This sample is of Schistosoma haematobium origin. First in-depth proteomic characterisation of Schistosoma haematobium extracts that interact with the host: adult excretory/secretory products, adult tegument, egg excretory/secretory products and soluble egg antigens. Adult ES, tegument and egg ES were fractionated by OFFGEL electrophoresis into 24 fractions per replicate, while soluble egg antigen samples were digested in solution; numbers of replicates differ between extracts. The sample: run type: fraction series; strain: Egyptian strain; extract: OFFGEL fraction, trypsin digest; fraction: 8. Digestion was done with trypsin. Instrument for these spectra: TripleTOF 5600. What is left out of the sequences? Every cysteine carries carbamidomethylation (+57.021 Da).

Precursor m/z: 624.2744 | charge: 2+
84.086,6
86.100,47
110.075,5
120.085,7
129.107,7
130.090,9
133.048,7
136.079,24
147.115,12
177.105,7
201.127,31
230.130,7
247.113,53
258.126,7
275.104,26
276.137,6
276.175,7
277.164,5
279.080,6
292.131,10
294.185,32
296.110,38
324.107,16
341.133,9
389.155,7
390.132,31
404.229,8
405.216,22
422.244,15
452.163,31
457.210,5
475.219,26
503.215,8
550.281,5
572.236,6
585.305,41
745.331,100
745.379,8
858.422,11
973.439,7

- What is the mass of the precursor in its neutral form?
  M = (m/z − 1.00728) × 2 = 1246.534 Da.

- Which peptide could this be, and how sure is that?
  [Gln->pyro-Glu]-QYDICYQFK (0.99)

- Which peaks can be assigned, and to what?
  - immonium Y, 136.08
- y1, 147.12
- a2, 247.11
- b2, 275.10
- internal QF, 276.14
- y2-H2O, 276.18
- internal YQ, 292.13
- y2, 294.19
- b3, 390.13
- y3-H2O, 404.23
- y3-NH3, 405.22
- y3, 422.24
- internal CYQ, 452.16
- a4, 475.22
- b4, 503.22
- y4, 585.31
- y5, 745.33
- y6, 858.42
- y7, 973.44

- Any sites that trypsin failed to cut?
  It has none.